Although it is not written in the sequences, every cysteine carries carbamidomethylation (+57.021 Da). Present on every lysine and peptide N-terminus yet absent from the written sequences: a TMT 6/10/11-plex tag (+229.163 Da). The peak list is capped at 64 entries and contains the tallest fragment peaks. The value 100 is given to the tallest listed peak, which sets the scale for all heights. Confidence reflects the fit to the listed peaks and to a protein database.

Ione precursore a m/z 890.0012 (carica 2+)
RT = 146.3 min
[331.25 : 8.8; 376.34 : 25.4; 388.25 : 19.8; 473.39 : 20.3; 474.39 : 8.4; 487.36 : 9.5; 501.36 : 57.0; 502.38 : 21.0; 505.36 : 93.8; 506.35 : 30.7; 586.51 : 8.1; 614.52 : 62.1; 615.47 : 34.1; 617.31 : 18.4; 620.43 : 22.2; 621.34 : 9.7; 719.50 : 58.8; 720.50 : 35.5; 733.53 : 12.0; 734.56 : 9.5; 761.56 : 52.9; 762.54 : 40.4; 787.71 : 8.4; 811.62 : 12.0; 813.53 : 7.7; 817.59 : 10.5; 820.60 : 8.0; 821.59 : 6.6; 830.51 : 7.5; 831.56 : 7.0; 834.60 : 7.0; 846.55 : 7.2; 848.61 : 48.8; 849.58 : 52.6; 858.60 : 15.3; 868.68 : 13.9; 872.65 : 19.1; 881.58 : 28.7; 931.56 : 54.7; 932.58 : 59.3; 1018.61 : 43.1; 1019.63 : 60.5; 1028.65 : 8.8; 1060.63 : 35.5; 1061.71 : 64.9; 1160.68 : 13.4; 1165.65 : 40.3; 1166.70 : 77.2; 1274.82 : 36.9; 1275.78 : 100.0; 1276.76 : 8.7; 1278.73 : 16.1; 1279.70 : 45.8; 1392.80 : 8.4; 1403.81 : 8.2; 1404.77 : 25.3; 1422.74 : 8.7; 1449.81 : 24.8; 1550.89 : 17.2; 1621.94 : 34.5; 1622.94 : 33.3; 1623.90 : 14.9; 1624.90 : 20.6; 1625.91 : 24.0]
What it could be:
- TGLLFSPDVDEK, firm
Mods: only the fixed ones
Formula: C75[13C]8H133N15[15N]2O25
Monoisotopic mass: 1777.9868 Da
Precursor error: +0.6 ppm
Share of listed intensity explained: 48%
Bonds covered: 11 of 11
Organism: Homo sapiens
Order taken from the database: none
Assignments: 376.34: y1; 505.36: y2; 620.43: y3; 719.50: y4; 834.60: y5; 931.56: y6; 1018.61: y7; 1165.65: y8; 1278.73: y9; 331.25: b1; 388.25: b2; 501.36: b3; 614.52: b4; 761.56: b5; 848.61: b6; 1060.63: b8; 1274.82: b10; 1403.81: b11; 487.36: y2-H2O; 817.59: y5-NH3; 830.51: b6-H2O; 473.39: a3; 586.51: a4; 733.53: a5; 820.60: a6; 502.38: b3+i; 506.35: y2+i; 621.34: y3+i; 720.50: y4+i

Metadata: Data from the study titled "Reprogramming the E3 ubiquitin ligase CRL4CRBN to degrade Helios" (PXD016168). Species: Homo sapiens. Digestion of the proteins employed trypsin. The instrument was Orbitrap Fusion Lumos, and the fragmentation method was CID. Expect fragment mass errors of up to 0.5 m/z.